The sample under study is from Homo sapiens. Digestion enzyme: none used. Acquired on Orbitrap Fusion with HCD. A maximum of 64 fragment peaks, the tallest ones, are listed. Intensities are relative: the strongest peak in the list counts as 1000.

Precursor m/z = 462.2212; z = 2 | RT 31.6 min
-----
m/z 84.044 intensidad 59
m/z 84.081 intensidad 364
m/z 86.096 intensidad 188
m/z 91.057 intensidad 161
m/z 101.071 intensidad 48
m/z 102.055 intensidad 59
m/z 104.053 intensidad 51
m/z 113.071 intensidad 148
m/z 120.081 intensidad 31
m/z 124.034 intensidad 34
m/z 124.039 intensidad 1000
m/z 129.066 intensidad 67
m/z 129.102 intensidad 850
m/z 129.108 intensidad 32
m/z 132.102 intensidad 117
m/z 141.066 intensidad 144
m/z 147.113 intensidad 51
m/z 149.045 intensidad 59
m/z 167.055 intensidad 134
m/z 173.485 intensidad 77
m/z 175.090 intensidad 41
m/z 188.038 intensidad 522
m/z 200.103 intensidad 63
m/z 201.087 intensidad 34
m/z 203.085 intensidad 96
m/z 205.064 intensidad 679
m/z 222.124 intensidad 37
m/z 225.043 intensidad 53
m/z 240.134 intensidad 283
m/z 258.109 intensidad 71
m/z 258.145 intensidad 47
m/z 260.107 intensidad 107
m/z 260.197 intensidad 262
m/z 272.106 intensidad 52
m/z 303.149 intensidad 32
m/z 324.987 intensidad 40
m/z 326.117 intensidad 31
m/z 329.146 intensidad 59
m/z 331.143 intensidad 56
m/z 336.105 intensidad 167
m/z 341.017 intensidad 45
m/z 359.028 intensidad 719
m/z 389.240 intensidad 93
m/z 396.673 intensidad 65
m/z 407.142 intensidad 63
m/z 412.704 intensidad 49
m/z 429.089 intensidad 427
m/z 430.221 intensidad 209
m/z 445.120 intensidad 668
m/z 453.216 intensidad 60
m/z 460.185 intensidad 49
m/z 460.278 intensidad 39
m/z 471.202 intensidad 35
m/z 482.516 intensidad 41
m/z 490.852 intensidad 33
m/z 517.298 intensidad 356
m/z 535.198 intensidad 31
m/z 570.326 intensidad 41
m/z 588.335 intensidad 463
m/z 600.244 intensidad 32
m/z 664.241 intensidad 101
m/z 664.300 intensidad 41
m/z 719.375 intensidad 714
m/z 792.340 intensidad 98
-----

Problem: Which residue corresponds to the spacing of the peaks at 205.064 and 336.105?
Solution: The difference is 131.041, which corresponds to methionine (M), residue mass 131.040.

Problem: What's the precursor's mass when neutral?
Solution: 922.428 Da, calculated as (m/z − 1.00728) × 2.

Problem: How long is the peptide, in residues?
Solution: The peptide is 9 residues long.

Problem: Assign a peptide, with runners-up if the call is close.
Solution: GM[Oxidation]MAGAEKL (high)

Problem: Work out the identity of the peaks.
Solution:
- 84.044: immonium E-H2O
- 84.081: immonium K-NH3
- 86.096: immonium L/I
- 102.055: immonium E
- 104.053: immonium M
- 132.102: y(1)+
- 141.066: b(2)-CH4SO+
- 200.103: internal AGA
- 205.064: b(2)+
- 258.109: internal GAE
- 260.107: internal MAG
- 260.197: y(2)+
- 272.106: b(3)-CH4SO+
- 329.146: internal AGAE
- 331.143: internal MAGA
- 336.105: b(3)+
- 389.240: y(3)+
- 396.673: b(8)++
- 407.142: b(4)+
- 430.221: parent-CH4SO++
- 453.216: parent-H2O++
- 460.278: y(4)+
- 471.202: b(6)-CH4SO+
- 517.298: y(5)+
- 535.198: b(6)+
- 570.326: y(6)-H2O+
- 588.335: y(6)+
- 600.244: b(7)-CH4SO+
- 664.241: b(7)+
- 719.375: y(7)+
- 792.340: b(8)+

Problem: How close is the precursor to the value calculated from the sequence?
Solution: m/z calculated: 462.2199. Resulting error: +2.8 ppm.

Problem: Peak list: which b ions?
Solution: b2, b3, b4, b6, b7 and b8.

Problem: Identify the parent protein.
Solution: Antiviral innate immune response receptor RIG-I (RIGI, O95786), residues 147 to 155.